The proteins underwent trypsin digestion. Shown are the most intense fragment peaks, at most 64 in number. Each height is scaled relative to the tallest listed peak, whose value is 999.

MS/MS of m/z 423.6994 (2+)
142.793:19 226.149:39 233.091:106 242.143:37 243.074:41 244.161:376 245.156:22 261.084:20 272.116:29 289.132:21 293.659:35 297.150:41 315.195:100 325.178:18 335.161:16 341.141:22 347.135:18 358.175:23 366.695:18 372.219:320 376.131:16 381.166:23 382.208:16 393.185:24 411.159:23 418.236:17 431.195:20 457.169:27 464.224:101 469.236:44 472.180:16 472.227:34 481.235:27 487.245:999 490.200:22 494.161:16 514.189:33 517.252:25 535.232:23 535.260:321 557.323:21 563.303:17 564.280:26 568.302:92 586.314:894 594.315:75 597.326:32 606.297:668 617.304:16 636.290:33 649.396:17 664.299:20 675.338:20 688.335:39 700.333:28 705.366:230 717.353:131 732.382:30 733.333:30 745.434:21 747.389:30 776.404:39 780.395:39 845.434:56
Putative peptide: EMVDGAPK - 99%
Modified residues: none; Elemental formula: C35H59N9O13S; Mass error: -13.0 ppm; Explained intensity: 57%; Cleavages seen: 6 of 7; Measured neutral mass: 845.384 Da; Order not shown by the fragments: P7-K8
Interpreted peaks:
142.793 19 unassigned
226.149 39 unassigned
233.091 106 a2
242.143 37 unassigned
243.074 41 b2-H2O
244.161 376 y2
245.156 22 unassigned
261.084 20 b2
272.116 29 unassigned
289.132 21 unassigned
293.659 35 y6^2+
297.150 41 unassigned
315.195 100 y3
325.178 18 unassigned
335.161 16 unassigned
341.141 22 int DGAP
347.135 18 unassigned
358.175 23 unassigned
366.695 18 unassigned
372.219 320 y4
376.131 16 unassigned
381.166 23 unassigned
382.208 16 unassigned
393.185 24 unassigned
411.159 23 unassigned
418.236 17 unassigned
431.195 20 unassigned
457.169 27 b4-H2O
464.224 101 unassigned
469.236 44 y5-H2O
472.180 16 unassigned
472.227 34 unassigned
481.235 27 unassigned
487.245 999 y5
490.200 22 unassigned
494.161 16 unassigned
514.189 33 b5-H2O
517.252 25 unassigned
535.232 23 unassigned
535.260 321 unassigned
557.323 21 unassigned
563.303 17 unassigned
564.280 26 unassigned
568.302 92 y6-H2O
586.314 894 y6
594.315 75 unassigned
597.326 32 unassigned
606.297 668 unassigned
617.304 16 unassigned
636.290 33 unassigned
649.396 17 unassigned
664.299 20 unassigned
675.338 20 unassigned
688.335 39 unassigned
700.333 28 y7-NH3
705.366 230 unassigned
717.353 131 y7
732.382 30 unassigned
733.333 30 unassigned
745.434 21 unassigned
747.389 30 unassigned
776.404 39 unassigned
780.395 39 unassigned
845.434 56 unassigned
Likely interfering peptide: AAVAAASMR/2 at m/z 424.22, with 393.185: y3, 464.224: y4, 535.260: y5, 606.297: y6, 705.366: y7, 776.404: y8